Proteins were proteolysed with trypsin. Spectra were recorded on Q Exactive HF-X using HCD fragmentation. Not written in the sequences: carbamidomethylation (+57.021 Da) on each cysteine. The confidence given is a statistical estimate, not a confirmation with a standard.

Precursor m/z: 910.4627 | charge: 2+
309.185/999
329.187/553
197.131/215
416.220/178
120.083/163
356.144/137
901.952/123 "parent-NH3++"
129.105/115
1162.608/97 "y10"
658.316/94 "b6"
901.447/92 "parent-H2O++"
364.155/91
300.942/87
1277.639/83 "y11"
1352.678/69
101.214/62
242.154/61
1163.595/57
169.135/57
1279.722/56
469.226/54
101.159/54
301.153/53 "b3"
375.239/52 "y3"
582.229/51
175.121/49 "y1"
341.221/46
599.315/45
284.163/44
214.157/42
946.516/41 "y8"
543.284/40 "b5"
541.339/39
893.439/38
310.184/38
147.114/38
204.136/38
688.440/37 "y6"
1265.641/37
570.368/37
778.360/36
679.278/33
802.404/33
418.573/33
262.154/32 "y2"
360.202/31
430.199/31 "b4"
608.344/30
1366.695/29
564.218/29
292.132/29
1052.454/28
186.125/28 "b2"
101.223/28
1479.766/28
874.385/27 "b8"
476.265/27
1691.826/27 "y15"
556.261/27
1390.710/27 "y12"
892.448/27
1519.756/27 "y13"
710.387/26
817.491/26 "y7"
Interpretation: KGDELDSEEELTVLSR
Confidence: firm, 99%
Mass error: +14.4 ppm | Intensity explained: 20% | Bonds covered: 12 of 15 | Order not shown by the fragments: S7-E8, L11-V13